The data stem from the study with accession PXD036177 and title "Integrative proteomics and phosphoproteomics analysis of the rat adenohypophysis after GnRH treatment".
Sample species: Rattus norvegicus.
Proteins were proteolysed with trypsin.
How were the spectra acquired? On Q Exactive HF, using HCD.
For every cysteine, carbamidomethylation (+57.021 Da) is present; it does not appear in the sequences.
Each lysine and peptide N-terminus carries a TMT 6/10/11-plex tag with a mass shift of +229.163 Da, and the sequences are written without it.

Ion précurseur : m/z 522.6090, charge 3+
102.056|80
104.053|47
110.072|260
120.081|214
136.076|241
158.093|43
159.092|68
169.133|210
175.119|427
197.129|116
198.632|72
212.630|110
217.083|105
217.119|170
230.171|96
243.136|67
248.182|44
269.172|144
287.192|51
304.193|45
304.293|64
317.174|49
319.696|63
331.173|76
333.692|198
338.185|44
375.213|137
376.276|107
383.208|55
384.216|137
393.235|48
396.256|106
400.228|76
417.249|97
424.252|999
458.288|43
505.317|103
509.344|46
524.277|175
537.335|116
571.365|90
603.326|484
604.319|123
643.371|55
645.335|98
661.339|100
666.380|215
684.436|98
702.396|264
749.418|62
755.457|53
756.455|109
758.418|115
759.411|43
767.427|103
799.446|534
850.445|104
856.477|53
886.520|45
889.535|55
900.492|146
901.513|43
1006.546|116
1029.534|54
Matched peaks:
102.06 immonium E
104.05 immonium M
110.07 immonium H
120.08 immonium F
136.08 immonium Y
158.09 y1-NH3
175.12 y1
230.17 tag ion
331.17 b3^2
393.24 b1
524.28 b2
645.34 y5
661.34 b3
758.42 y6
First choice: YMHFLENQVR - 99%
Molecular formula: C68[13C]4H109N18[15N]O18S | Matched intensity: 24% | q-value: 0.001 | Observed mass: 1564.805 Da | Residues whose order the peaks leave open: E6-V9
Likely also present: GHLETPVWIER, 3+, precursor 522.63. Ions: y3 417.25, b2 424.25, b3 537.34, y4 603.33, b4 666.38, y5 702.40, b5 767.43, y6 799.45, y8 1029.53